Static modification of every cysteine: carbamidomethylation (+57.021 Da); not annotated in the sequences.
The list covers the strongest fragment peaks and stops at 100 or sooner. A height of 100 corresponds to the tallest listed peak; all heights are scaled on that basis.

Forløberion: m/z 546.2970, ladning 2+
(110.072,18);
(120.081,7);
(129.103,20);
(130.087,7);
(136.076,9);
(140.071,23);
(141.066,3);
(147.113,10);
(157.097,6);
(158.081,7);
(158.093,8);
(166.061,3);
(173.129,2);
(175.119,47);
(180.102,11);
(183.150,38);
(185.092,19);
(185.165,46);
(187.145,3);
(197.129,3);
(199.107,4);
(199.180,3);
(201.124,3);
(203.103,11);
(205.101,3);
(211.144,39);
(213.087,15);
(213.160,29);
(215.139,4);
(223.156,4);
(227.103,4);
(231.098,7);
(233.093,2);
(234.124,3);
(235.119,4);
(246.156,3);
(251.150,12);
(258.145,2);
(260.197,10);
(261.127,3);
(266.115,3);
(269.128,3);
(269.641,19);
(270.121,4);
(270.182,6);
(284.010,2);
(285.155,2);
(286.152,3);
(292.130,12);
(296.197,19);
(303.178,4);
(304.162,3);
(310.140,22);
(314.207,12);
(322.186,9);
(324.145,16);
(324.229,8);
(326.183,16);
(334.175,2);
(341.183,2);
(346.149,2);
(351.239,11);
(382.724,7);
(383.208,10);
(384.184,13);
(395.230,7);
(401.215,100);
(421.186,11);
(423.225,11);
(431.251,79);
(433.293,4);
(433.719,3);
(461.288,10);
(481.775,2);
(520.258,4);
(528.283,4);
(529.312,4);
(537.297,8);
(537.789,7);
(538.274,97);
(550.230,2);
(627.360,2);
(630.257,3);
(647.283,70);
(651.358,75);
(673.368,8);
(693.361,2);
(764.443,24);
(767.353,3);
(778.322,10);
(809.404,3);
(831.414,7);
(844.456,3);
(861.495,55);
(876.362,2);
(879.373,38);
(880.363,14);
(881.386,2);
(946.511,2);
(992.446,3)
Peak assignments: 175.119 [y1]; 304.162 [y2]; 401.215 [y3]; 538.274 [y4]; 269.641 [y4^2+]; 651.358 [y5]; 326.183 [y5^2+]; 764.443 [y6]; 382.724 [y6^2+]; 861.495 [y7]; 431.251 [y7^2+]; 481.775 [y8^2+]; 231.098 [b2]; 158.093 [y1-17]; 286.152 [y2-18]; 383.208 [y3-18]; 384.184 [y3-17]; 520.258 [y4-18]; 261.127 [y4-17^2+]; 213.087 [b2-18]; 310.140 [b3-18]; 423.225 [b4-18]; 673.368 [b6-18]; 203.103 [a2]; 537.297 [parent-18^2+]; 183.150 [internal-PL-28]; 199.107 [internal-TP]; 211.144 [internal-PL]; 223.156 [internal-LH-28]; 227.103 [internal-PE]; 235.119 [internal-HP]; 251.150 [internal-LH]; 324.229 [internal-PLL]; 461.288 [internal-PLLH]; 110.072 [H immonium]
Plausible peptides:
1) ETPLLHPER (very high)
Chemical formula: C48H78N14O15; Theoretical neutral mass: 1090.5771 Da; Precursor error: +2.1 ppm; Source protein: 26S proteasome regulatory subunit 7 (PSMC2, P35998); Organism: Homo sapiens; Order not shown by the fragments: none

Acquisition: Material from Homo sapiens was analysed. Note that fragmentation was by HCD.